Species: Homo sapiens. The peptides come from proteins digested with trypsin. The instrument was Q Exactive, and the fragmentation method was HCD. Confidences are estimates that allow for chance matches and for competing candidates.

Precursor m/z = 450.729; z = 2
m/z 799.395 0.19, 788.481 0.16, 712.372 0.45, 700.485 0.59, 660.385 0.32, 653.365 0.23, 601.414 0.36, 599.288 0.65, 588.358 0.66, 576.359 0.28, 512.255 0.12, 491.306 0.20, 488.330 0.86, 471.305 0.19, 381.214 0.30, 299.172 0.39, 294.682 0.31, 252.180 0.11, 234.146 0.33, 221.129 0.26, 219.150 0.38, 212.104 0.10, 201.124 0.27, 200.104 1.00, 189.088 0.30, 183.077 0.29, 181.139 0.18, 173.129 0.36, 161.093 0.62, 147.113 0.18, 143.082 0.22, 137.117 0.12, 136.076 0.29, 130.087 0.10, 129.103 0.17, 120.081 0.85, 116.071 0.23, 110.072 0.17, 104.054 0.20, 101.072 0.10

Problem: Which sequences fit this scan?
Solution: TSLSMFSK, probability 99%

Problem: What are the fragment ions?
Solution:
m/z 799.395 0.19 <unassigned>, 788.481 0.16 <unassigned>, 712.372 0.45 <y6>, 700.485 0.59 <unassigned>, 660.385 0.32 <unassigned>, 653.365 0.23 <unassigned>, 601.414 0.36 <unassigned>, 599.288 0.65 <y5>, 588.358 0.66 <unassigned>, 576.359 0.28 <unassigned>, 512.255 0.12 <y4>, 491.306 0.20 <unassigned>, 488.330 0.86 <unassigned>, 471.305 0.19 <unassigned>, 381.214 0.30 <y3>, 299.172 0.39 <unassigned>, 294.682 0.31 <unassigned>, 252.180 0.11 <unassigned>, 234.146 0.33 <y2>, 221.129 0.26 <unassigned>, 219.150 0.38 <unassigned>, 212.104 0.10 <unassigned>, 201.124 0.27 <unassigned>, 200.104 1.00 <unassigned>, 189.088 0.30 <b2>, 183.077 0.29 <unassigned>, 181.139 0.18 <unassigned>, 173.129 0.36 <unassigned>, 161.093 0.62 <a2>, 147.113 0.18 <y1>, 143.082 0.22 <unassigned>, 137.117 0.12 <unassigned>, 136.076 0.29 <unassigned>, 130.087 0.10 <y1-NH3>, 129.103 0.17 <y1-H2O>, 120.081 0.85 <imm. F>, 116.071 0.23 <unassigned>, 110.072 0.17 <unassigned>, 104.054 0.20 <imm. M>, 101.072 0.10 <unassigned>